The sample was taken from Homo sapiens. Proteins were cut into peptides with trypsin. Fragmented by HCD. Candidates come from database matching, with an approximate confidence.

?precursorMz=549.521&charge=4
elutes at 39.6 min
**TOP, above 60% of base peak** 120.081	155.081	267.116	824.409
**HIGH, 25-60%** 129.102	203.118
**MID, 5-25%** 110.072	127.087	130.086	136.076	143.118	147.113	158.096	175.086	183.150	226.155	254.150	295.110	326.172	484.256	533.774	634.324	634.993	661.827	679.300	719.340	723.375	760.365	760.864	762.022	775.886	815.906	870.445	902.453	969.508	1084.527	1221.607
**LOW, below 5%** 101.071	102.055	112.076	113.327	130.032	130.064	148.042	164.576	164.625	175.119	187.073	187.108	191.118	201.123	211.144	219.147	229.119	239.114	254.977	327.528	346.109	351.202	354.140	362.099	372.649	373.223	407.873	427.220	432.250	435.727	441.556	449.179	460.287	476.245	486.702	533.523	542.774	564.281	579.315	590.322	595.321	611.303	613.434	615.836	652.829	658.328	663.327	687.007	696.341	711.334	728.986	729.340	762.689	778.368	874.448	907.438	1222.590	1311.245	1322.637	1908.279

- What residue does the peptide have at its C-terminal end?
  Lysine (K)

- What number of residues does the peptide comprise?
  18 amino acid residues.

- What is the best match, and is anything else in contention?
  M(ox)FPGVPLDTHDVFQYREK
Estimated confidence: near certain, 99%
Next best: n/a

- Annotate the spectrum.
  101.07 immonium Q; 102.06 immonium E; 110.07 immonium H; 120.08 immonium F; 127.09 internal-PG-CO; 129.10 y1-H2O; 130.09 y1-NH3; 136.08 immonium Y; 147.11 y1; 155.08 internal-PG; 183.15 internal-PL-CO; 201.12 internal-LD-CO; 211.14 internal-PL; 229.12 internal-LD; 239.11 internal-TH; 254.15 internal-PGV; 267.12 a2; 295.11 b2; 326.17 internal-PLD; 351.20 internal-PGVP; 354.14 internal-DTH; 407.87 y9^3; 427.22 y6-NH3^2; 432.25 y3; 435.73 y6^2; 441.56 y10^3; 449.18 b4; 484.26 b5-CH4SO; 533.52 precursor-CH4SO^4; 533.77 y8-H2O^2; 542.77 y8^2; 579.32 internal-PGVPLD; 595.32 y4; 611.30 y9^2; 634.32 y16^3; 652.83 y10-H2O^2; 661.83 y10^2; 679.30 internal-PLDTHD; 719.34 y11^2; 723.38 y5; 775.89 y12^2; 815.91 y13-NH3^2; 824.41 y13^2; 870.45 y6; 902.45 y15^2; 969.51 y7; 1084.53 y8; 1221.61 y9; 1322.64 y10

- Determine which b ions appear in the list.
  b2 and b4.